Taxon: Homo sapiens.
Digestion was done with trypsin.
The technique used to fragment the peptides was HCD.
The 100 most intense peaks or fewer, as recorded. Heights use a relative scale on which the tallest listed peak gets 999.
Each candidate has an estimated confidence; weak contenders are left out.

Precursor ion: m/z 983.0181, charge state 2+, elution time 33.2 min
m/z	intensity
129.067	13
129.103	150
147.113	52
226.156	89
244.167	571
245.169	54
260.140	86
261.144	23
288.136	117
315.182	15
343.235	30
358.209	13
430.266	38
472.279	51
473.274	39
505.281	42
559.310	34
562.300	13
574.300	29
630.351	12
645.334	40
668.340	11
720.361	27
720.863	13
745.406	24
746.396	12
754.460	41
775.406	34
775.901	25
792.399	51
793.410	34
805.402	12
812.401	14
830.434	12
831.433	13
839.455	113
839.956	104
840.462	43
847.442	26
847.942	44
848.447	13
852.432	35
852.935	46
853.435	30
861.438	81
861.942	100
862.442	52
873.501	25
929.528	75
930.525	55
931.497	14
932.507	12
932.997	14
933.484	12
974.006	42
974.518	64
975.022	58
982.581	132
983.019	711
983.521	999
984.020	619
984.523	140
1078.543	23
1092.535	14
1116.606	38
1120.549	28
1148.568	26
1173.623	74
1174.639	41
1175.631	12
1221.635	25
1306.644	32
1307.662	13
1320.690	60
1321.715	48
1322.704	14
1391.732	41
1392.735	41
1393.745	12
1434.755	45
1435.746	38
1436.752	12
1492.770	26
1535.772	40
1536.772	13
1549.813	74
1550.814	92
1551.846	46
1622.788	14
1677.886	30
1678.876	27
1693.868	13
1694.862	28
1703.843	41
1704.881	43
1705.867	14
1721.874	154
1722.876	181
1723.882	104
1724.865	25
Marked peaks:
y1 +K	147.113
y2 +P	244.167
y3 +V	343.235
y4 +S	430.266
y5 +E	559.310
y7 +SV	745.406
y8 +K	873.501
y10 +GW	1116.606
y11 +G	1173.623
y12 +F	1320.690
y13 +A	1391.732
y14 +T	1492.770
y15 +G	1549.813
y15++	775.406
y16 +K	1677.886
y16++	839.455
b2 +TW	288.136
b5 +KGT	574.300
b6 +A	645.334
b7 +F	792.399
b10 +GGW	1092.535
b14	1535.772
b15 +S	1622.788
b16 +V	1721.874
b16++	861.438
y1-H2O	129.103
y2-H2O	226.156
y16-H2O++	830.434
b16-H2O	1703.843
b16-H2O++	852.432
b16-NH3++	852.935
a2	260.140
a16	1693.868
prec-H2O++	974.006
prec-NH3++	974.518
prec++	983.019
WK internal	315.182
KGTA internal	358.209
y2 isotope	245.169
a2 isotope	261.144
y15++ isotope	775.901
y16++ isotope	839.956
y16++ 2nd isotope	840.462
b16-NH3++ isotope	853.435
b16++ isotope	861.942
b16++ 2nd isotope	862.442
prec-NH3++ isotope	975.022
prec++ isotope	983.521
prec++ 2nd isotope	984.020
prec++ 3rd isotope	984.523
y13 isotope	1392.735
y13 2nd isotope	1393.745
b14 isotope	1536.772
y15 isotope	1550.814
y16 isotope	1678.876
b16 isotope	1722.876
b16 2nd isotope	1723.882
Interpretation: TWKGTAFGGWKSVESVPK [firm, 99%]
Formula: C92H137N23O25
Theoretical neutral mass: 1964.0156 Da
Bonds covered: 14 of 17